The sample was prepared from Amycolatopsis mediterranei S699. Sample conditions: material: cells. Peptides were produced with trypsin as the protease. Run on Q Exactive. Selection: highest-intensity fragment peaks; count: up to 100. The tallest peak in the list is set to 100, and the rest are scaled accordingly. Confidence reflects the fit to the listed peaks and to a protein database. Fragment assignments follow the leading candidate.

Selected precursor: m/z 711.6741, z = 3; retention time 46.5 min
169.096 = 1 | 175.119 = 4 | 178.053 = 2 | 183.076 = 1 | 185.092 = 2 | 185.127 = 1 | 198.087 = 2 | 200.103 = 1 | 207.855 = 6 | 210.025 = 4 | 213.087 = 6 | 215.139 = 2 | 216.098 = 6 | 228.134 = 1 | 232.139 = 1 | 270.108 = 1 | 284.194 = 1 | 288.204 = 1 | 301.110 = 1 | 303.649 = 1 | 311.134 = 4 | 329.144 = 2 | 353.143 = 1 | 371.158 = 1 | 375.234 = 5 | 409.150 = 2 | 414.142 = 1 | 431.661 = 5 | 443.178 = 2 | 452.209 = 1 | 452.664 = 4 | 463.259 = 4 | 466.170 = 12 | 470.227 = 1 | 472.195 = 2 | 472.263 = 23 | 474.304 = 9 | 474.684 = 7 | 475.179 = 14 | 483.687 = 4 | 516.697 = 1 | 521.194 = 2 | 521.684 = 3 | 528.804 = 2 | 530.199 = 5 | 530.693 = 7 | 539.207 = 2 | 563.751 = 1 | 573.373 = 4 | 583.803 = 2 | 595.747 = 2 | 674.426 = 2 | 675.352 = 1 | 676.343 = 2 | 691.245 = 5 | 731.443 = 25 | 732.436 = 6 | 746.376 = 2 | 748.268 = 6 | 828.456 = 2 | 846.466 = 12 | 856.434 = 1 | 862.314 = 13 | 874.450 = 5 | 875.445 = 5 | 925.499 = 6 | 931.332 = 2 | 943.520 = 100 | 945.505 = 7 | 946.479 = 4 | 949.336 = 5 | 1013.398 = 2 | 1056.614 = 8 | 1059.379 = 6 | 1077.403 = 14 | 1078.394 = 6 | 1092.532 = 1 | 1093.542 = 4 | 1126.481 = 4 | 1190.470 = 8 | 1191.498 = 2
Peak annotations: 175.119: y1; 198.087: internal SQ-H2O; 213.087: b2-CH4SO; 216.098: internal SQ; 270.108: internal PDG; 288.204: y2; 371.158: internal PDGT; 375.234: y3; 414.142: b3; 431.661: b8++; 463.259: y9-H2O++; 466.170: b9-H2O++; 470.227: internal PDGTV; 472.263: y9++; 474.304: y4; 475.179: b9++; 528.804: y10++; 530.199: b10-H2O++; 530.693: b10-NH3++; 539.207: b10++; 573.373: y5; 595.747: b11++; 674.426: y6; 691.245: b6; 731.443: y7; 748.268: b7; 828.456: y8-H2O; 846.466: y8; 862.314: b8; 925.499: y9-H2O; 931.332: b9-H2O; 943.520: y9; 949.336: b9; 1056.614: y10; 1059.379: b10-H2O; 1077.403: b10; 1190.470: b11
Candidates, best first:
  M[+15.9949]EHGGYGNSQLPDGTVVSLR (prob. 99%)
Molecular formula: C89H141N27O32S
Theoretical neutral mass: 2131.9957 Da
Mass error: +2.2 ppm
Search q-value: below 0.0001
Species: Amycolatopsis mediterranei